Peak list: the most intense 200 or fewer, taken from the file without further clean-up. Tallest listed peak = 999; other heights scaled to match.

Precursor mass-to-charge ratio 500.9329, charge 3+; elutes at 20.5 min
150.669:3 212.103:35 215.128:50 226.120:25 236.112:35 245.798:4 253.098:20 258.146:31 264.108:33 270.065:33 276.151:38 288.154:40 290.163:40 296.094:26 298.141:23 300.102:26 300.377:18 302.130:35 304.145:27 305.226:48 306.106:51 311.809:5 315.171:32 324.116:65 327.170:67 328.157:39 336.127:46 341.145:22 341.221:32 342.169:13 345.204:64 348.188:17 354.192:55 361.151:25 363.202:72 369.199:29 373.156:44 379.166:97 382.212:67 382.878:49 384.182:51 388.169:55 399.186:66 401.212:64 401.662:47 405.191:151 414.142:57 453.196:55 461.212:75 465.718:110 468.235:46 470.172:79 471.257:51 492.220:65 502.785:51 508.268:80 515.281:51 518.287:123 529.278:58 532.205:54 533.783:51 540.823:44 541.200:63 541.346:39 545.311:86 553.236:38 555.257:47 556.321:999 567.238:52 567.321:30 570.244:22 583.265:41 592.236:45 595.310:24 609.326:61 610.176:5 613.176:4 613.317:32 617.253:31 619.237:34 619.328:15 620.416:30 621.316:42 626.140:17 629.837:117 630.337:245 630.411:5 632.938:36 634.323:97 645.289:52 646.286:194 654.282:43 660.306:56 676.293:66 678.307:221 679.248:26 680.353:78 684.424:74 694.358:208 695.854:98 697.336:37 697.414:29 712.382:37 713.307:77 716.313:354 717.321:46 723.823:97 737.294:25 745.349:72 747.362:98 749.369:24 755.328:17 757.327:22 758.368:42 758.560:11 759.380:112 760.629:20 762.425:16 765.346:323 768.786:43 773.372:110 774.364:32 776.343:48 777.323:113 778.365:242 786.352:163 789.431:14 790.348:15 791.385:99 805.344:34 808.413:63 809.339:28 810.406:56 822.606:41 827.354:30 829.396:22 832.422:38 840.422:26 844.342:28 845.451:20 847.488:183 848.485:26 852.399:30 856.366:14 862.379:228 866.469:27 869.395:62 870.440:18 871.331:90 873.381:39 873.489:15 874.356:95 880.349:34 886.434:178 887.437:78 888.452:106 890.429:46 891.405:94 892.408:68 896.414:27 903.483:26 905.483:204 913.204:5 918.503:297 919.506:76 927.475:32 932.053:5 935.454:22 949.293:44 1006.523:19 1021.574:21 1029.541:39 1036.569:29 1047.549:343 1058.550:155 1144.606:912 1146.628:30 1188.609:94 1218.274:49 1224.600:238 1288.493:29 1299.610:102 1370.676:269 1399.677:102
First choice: IENPEAYKPNAVR
Conf.: confident
Modified residues: none
Chemical formula: C66H105N19O21
Theoretical neutral mass: 1499.7732 Da
Precursor error: +2.4 ppm
Share of listed intensity explained: 28%
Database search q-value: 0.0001
From protein: Ribonucleoside-triphosphate reductase class III catalytic subunit (SAMN05444388_11233, A0A1M5TTG1)
Taxon: Flavobacterium johnsoniae
Order taken from the database: P9-R13
Fragment ions: 298.141 (int(PEA)) | 341.145 (int(ENP)) | 363.202 (int(AYK)) | 382.212 (y10+++) | 515.281 (y9-H2O++) | 556.321 (y5+) | 583.265 (b5+) | 621.316 (y11-NH3++) | 629.837 (y11++) | 684.424 (y6+) | 694.358 (y12++) | 847.488 (y7+) | 848.485 (y7+ isotope) | 918.503 (y8+) | 919.506 (y8+ isotope) | 927.475 (b8-H2O+) | 1029.541 (y9-H2O+) | 1047.549 (y9+) | 1144.606 (y10+) | 1370.676 (y12-NH3+)

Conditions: Organism(s): Flavobacterium johnsoniae. The enzyme used for digestion was trypsin. For these measurements the instrument was timsTOF Pro.